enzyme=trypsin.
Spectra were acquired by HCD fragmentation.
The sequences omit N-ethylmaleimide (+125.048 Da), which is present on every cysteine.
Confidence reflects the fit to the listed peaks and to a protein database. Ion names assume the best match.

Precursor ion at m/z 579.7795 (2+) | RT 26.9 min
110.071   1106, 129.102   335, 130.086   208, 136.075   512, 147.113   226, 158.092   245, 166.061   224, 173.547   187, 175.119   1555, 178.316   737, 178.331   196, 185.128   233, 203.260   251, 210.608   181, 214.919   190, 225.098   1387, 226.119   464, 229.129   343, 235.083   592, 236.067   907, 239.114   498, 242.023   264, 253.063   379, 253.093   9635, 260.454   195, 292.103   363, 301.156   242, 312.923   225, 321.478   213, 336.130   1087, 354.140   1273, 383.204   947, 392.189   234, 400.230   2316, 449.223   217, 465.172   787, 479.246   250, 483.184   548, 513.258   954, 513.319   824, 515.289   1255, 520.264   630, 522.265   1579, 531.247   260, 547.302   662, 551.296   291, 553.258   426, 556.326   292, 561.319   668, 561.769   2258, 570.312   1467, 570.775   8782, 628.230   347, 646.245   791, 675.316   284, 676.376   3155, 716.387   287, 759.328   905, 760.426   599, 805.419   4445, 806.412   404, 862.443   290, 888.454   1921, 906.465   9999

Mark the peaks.
175.12,y1 +R
400.23,y3 +PQ
676.38,y5 +YL
805.42,y6 +E
906.47,y7 +T
522.27,y8++ +H
253.09,b2 +DH
354.14,b3 +T
483.18,b4 +E
646.25,b5 +Y
759.33,b6 +L
158.09,y1-NH3
383.20,y3-NH3
888.45,y7-H2O
513.26,y8-H2O++
235.08,b2-H2O
336.13,b3-H2O
465.17,b4-H2O
628.23,b5-H2O
225.10,a2
570.78,p-H2O++
226.12,int(PQ)
239.11,int(HT)
110.07,immonium H
136.08,immonium Y

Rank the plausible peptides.
1. DHTEYLPQR, 0.99

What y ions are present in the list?
y1, y3, y5, y6, y7 and y8.

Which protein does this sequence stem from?
RHTO0S11e02498g1_1 (RHTO0S_11e02498g, A0A061B8B6, Rhodotorula toruloides), residues 741 to 749 (not unique: other genes encoding it, 2).